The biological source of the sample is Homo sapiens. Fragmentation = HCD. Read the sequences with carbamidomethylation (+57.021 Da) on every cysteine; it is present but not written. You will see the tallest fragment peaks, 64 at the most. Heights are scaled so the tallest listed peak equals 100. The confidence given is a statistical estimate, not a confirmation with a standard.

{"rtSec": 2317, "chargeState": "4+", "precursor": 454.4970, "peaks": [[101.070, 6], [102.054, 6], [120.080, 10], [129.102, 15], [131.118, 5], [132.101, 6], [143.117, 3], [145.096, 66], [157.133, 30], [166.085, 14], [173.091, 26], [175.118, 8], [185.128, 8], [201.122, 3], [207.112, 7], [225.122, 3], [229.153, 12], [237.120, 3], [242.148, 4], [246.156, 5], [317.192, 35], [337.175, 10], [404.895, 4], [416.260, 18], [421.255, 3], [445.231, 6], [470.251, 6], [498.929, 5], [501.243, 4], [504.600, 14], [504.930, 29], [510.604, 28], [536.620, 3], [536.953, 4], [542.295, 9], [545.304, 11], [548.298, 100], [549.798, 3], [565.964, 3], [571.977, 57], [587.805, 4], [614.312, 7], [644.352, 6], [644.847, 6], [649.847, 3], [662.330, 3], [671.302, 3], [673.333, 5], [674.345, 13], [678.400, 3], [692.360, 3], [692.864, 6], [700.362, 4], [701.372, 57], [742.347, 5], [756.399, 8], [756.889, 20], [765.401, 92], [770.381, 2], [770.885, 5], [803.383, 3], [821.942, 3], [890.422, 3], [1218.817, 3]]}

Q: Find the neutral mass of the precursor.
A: The calculation (m/z − 1.00728) × 4 returns 1813.959 Da.

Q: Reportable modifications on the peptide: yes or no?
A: Modifications to report: none.

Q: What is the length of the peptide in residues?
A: It contains 16 residues.

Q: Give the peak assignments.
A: Q immonium 101.070; E immonium 102.054; a2+ 145.096; internal AI-CO 157.133; b2+ 173.091; y1+ 175.118; internal AI 185.128; internal IQ 242.148; y2+ 246.156; y3+ 317.192; y4+ 416.260; y9-NH3++ 501.243; y13+++ 510.604; y5+ 545.304; y14+++ 548.298; y15+++ 571.977; y10++ 587.805; y11++ 644.352; y6+ 674.345; y12-NH3++ 692.864; b12++ 700.362; y12++ 701.372; y13-H2O++ 756.399; y13-NH3++ 756.889; y13++ 765.401; y7+ 803.383; y14++ 821.942; y8+ 890.422

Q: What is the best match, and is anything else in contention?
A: TAIQNLRKSEEEVAAR [99%]

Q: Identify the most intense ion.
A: That's y14+++ at m/z 548.298, in other words the last 14 residues (IQNLRKSEEEVAAR), charge 3+.

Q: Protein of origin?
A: Lactotransferrin (LTF, P02788), residues 345 to 360.